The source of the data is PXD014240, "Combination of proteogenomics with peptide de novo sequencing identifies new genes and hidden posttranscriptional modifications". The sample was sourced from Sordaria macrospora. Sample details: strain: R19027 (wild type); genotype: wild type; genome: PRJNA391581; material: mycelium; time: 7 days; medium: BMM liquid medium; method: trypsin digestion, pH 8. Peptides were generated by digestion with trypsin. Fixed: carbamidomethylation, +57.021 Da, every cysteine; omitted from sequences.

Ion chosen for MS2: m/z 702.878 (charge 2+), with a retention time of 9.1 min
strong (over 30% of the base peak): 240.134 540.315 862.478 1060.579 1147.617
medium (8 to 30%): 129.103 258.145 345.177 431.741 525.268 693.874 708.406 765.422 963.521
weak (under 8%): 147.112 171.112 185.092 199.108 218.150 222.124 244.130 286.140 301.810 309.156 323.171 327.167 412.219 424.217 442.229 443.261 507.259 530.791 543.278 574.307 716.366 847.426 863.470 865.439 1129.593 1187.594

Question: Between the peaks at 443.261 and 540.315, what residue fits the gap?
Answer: The gap equals 97.054 and corresponds to proline (P), which has a residue mass of 97.053.

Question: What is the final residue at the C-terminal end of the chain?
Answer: Lysine, symbol K.

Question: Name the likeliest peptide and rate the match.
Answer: EKSPTPGPAPPQAK (near certain)

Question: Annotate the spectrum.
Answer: [(129.103, "y1-H2O"), (147.112, "y1"), (171.112, "PT-CO internal"), (185.092, "SP internal"), (199.108, "PT internal"), (218.150, "y2"), (240.134, "b2-H2O"), (258.145, "b2"), (286.140, "SPT internal"), (323.171, "PPQ internal"), (327.167, "b3-H2O"), (345.177, "b3"), (424.217, "b4-H2O"), (431.741, "y9^2+"), (442.229, "b4"), (443.261, "y4"), (525.268, "b5-H2O"), (530.791, "y11^2+"), (540.315, "y5"), (543.278, "b5"), (574.307, "y12^2+"), (693.874, "precursor-H2O^2+"), (708.406, "y7"), (765.422, "y8"), (847.426, "b9-H2O"), (862.478, "y9"), (865.439, "b9"), (963.521, "y10"), (1060.579, "y11"), (1129.593, "y12-H2O"), (1147.617, "y12"), (1187.594, "b12")]

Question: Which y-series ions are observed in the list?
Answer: y1, y2, y4, y5, y7, y8, y9, y10, y11 and y12.